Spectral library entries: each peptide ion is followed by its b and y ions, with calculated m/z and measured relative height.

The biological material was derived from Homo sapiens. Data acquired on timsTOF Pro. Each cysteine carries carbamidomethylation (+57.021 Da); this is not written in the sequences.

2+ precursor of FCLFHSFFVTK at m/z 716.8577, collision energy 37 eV
m=248.160 i=335 = y2
m=308.106 i=617 = b2
m=347.229 i=170 = y3
m=421.190 i=999 = b3
m=494.297 i=864 = y4
m=568.259 i=59 = b4
m=641.366 i=335 = y5
m=705.318 i=441 = b5
m=728.398 i=699 = y6
m=792.350 i=535 = b6
m=865.457 i=981 = y7
m=939.418 i=311 = b7
m=1012.525 i=500 = y8
m=1086.487 i=147 = b8
m=1125.609 i=300 = y9
m=1185.555 i=123 = b9
m=1285.640 i=323 = y10
m=1286.603 i=123 = b10

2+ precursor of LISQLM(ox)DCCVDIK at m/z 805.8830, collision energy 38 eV
m=227.175 i=999 = b2
m=260.197 i=783 = y2
m=314.207 i=433 = b3
m=375.224 i=844 = y3
m=442.266 i=608 = b4
m=474.292 i=731 = y4
m=555.350 i=474 = b5
m=634.323 i=598 = y5
m=702.385 i=340 = b6
m=794.354 i=793 = y6
m=817.412 i=381 = b7
m=909.380 i=690 = y7
m=1056.416 i=834 = y8
m=1137.474 i=731 = b9
m=1169.500 i=525 = y9
m=1236.542 i=247 = b10
m=1297.558 i=258 = y10
m=1351.569 i=258 = b11
m=1384.591 i=412 = y11

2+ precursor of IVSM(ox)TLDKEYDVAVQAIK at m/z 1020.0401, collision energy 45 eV
m=260.197 i=594 = y2
m=331.234 i=722 = y3
m=459.293 i=989 = y4
m=548.275 i=218 = b5
m=558.361 i=386 = y5
m=629.398 i=653 = y6
m=661.359 i=425 = b6
m=728.466 i=534 = y7
m=776.386 i=455 = b7
m=843.493 i=495 = y8
m=904.481 i=386 = b8
m=1006.557 i=524 = y9
m=1135.599 i=544 = y10
m=1196.587 i=208 = b10
m=1263.694 i=999 = y11
m=1378.721 i=376 = y12
m=1481.719 i=228 = b13

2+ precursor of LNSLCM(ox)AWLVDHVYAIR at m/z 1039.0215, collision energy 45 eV
m=228.134 i=272 = b2
m=288.203 i=908 = y2
m=315.166 i=999 = b3
m=359.240 i=726 = y3
m=428.250 i=565 = b4
m=522.303 i=545 = y4
m=588.281 i=585 = b5
m=621.372 i=545 = y5
m=735.316 i=525 = b6
m=758.431 i=575 = y6
m=806.354 i=696 = b7
m=873.458 i=464 = y7
m=972.526 i=757 = y8
m=992.433 i=464 = b8
m=1085.610 i=242 = y9
m=1105.517 i=494 = b9
m=1204.585 i=272 = b10
m=1271.690 i=596 = y10
m=1342.727 i=313 = y11
m=1456.671 i=424 = b12

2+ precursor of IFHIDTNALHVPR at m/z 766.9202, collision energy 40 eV
m=272.172 i=537 = y2
m=371.240 i=670 = y3
m=398.219 i=999 = b3
m=508.299 i=254 = y4
m=511.303 i=358 = b4
m=621.383 i=289 = y5
m=626.330 i=237 = b5
m=692.420 i=335 = y6
m=727.377 i=237 = b6
m=806.463 i=191 = y7
m=841.420 i=416 = b7
m=907.511 i=572 = y8
m=912.457 i=243 = b8
m=1022.538 i=722 = y9
m=1025.542 i=202 = b9
m=1135.622 i=133 = y10
m=1162.600 i=150 = b10
m=1272.681 i=260 = y11

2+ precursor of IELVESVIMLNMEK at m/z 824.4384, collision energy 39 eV
m=243.134 i=481 = b2
m=356.218 i=999 = b3
m=455.286 i=616 = b4
m=671.361 i=586 = b6
m=770.429 i=180 = b7
m=878.447 i=406 = y7
m=977.516 i=330 = y8
m=1193.590 i=308 = y10
m=1292.659 i=368 = y11

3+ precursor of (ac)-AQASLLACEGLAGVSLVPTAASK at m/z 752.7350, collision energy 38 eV
m=242.114 i=131 = b2
m=305.182 i=110 = y3
m=313.151 i=407 = b3
m=376.219 i=131 = y4
m=400.183 i=235 = b4
m=477.267 i=290 = y5
m=513.267 i=270 = b5
m=574.320 i=999 = y6
m=607.361 i=125 = y13 2+
m=626.351 i=288 = b6
m=673.388 i=285 = y7
m=697.388 i=197 = b7
m=786.472 i=279 = y8
m=857.419 i=105 = b8
m=873.504 i=447 = y9
m=972.572 i=107 = y10
m=1029.594 i=131 = y11
m=1043.483 i=128 = b10
m=1100.631 i=107 = y12
m=1156.567 i=110 = b11
m=1270.737 i=160 = y14

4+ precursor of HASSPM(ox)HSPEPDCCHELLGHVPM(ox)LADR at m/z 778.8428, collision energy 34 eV
m=296.135 i=470 = b3
m=314.131 i=730 = b6 2+
m=359.681 i=487 = y6 2+
m=382.661 i=688 = b7 2+
m=383.167 i=470 = b4
m=426.177 i=630 = b8 2+
m=477.745 i=571 = y8 2+
m=480.220 i=201 = b5
m=506.256 i=730 = y9 2+
m=539.225 i=562 = b10 2+
m=562.798 i=403 = y10 2+
m=587.751 i=579 = b11 2+
m=619.340 i=722 = y11 2+
m=621.302 i=453 = y5
m=627.255 i=722 = b6
m=645.264 i=479 = b12 2+
m=718.355 i=999 = y6
m=764.314 i=353 = b7
m=805.295 i=781 = b14 2+
m=817.424 i=420 = y7
m=851.346 i=92 = b8
m=873.825 i=504 = b15 2+
m=912.421 i=479 = y15 2+
m=938.346 i=965 = b16 2+
m=954.483 i=218 = y8
m=1011.504 i=403 = y9
m=1018.461 i=579 = y17 2+
m=1077.442 i=453 = b10
m=1079.941 i=319 = b19 2+
m=1082.982 i=739 = y18 2+
m=1124.588 i=201 = y10
m=1131.509 i=672 = y19 2+
m=1148.470 i=764 = b20 2+
m=1175.025 i=747 = y20 2+
m=1198.004 i=638 = b21 2+

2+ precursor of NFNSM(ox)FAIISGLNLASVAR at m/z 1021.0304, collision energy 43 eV
m=246.156 i=364 = y2
m=262.119 i=661 = b2
m=345.224 i=702 = y3
m=432.257 i=823 = y4
m=503.294 i=999 = y5
m=610.229 i=702 = b5
m=616.378 i=554 = y6
m=828.334 i=162 = b7
m=941.419 i=675 = b8
m=987.558 i=567 = y10
m=1100.642 i=607 = y11

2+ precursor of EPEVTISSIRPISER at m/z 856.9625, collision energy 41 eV
m=391.194 i=711 = y3
m=556.261 i=864 = b5
m=601.330 i=980 = y5
m=756.377 i=615 = b7
m=757.432 i=749 = y6
m=843.409 i=653 = b8
m=1044.580 i=845 = y9
m=1157.664 i=557 = y10
m=1258.711 i=999 = y11

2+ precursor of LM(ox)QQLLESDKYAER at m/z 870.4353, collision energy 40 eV
m=261.127 i=695 = b2
m=304.162 i=630 = y2
m=375.199 i=282 = y3
m=389.185 i=760 = b3
m=517.244 i=923 = b4
m=538.262 i=543 = y4
m=630.328 i=554 = b5
m=666.357 i=901 = y5
m=743.412 i=423 = b6
m=781.384 i=521 = y6
m=868.416 i=521 = y7
m=872.455 i=836 = b7
m=959.487 i=543 = b8
m=997.458 i=999 = y8
m=1110.543 i=901 = y9
m=1202.609 i=315 = b10
m=1223.627 i=141 = y10
m=1351.685 i=130 = y11
m=1479.744 i=109 = y12